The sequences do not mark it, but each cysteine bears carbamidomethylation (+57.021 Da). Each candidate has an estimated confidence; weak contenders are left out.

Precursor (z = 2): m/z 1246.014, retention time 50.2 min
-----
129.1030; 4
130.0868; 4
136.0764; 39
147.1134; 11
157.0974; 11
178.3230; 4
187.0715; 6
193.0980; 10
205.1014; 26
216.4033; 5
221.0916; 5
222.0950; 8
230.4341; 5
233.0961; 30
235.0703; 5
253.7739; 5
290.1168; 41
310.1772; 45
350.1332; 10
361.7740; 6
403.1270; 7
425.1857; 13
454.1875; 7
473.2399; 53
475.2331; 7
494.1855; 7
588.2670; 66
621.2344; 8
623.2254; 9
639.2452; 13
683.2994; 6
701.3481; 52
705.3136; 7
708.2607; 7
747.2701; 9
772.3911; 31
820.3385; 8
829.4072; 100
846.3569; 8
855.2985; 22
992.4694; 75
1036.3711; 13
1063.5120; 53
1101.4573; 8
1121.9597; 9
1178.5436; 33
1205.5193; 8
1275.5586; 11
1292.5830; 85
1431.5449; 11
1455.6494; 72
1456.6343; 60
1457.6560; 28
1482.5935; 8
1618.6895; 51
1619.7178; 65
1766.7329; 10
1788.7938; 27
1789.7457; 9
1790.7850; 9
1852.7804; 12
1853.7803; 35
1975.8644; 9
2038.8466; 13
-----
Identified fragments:
y1 +K: 147.1134
y2 +Y: 310.1772
y3 +Y: 473.2399
y4 +D: 588.2670
y5 +L: 701.3481
y6 +A: 772.3911
y7 +G: 829.4072
y8 +Y: 992.4694
y9 +A: 1063.5120
y10 +D: 1178.5436
y11 +N: 1292.5830
y12 +Y: 1455.6494
y15 +SM[Oxidation]Y: 1852.7804
y17 +GE: 2038.8466
y18²⁺ +Y: 1101.4573
b2 +TM: 233.0961
b3 +G: 290.1168
b6 +YGE: 639.2452
b9 +SM[Oxidation]Y: 1036.3711
y1-H2O: 129.1030
y1-NH3: 130.0868
y11-NH3: 1275.5586
b6-H2O: 621.2344
b7-H2O: 708.2607
b8-H2O: 855.2985
a2: 205.1014
int GE: 187.0715
int GY-CO: 193.0980
int GY: 221.0916
int YGE: 350.1332
immonium Y: 136.0764
Top hit: TMGYGESM[Oxidation]YYNDAYGALDYYK
Confidence: high, 99%
Bonds covered: 16 of 20 | Species: Homo sapiens | Measured neutral mass: 2490.013 Da

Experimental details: Biological source: Homo sapiens. Fragmentation type: HCD.